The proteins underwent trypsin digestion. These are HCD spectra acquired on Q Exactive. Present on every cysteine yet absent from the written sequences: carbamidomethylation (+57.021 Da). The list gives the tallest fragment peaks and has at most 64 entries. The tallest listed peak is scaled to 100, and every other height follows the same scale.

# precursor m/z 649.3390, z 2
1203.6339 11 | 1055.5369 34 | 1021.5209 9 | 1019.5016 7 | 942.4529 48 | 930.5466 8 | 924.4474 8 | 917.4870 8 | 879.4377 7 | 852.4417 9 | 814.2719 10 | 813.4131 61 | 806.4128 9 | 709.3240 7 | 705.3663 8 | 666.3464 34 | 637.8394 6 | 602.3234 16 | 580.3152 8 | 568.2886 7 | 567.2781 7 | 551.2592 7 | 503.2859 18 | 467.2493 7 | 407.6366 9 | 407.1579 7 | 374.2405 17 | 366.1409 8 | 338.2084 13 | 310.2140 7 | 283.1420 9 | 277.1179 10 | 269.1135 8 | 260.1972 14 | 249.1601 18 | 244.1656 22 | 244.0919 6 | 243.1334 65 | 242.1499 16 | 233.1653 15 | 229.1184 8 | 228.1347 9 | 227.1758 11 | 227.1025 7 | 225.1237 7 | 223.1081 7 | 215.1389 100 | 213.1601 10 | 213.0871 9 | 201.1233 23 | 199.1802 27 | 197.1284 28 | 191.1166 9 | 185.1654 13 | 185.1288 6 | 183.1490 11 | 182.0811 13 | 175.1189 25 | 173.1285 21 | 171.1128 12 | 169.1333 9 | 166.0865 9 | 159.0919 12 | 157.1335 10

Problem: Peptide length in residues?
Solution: Peptide length = 10 residues.

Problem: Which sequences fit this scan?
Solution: ELLEFYENLK [0.99]

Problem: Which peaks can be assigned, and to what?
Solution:
  199.1802 internal LL-CO
  215.1389 a2
  225.1237 b2-H2O
  227.1758 internal LL
  228.1347 internal NL
  243.1334 b2
  244.0919 internal EN
  260.1972 y2
  277.1179 internal EF
  338.2084 b3-H2O
  374.2405 y3
  407.1579 internal YEN
  467.2493 b4-H2O
  503.2859 y4
  666.3464 y5
  813.4131 y6
  924.4474 b7
  942.4529 y7
  1055.5369 y8

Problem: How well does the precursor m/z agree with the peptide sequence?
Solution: m/z (calc) = 649.3374; error = +2.5 ppm.

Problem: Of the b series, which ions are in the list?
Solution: b2 and b7.

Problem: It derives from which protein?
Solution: PLD phosphodiesterase domain-containing protein (aq_1852, O67704), residues 129 to 138.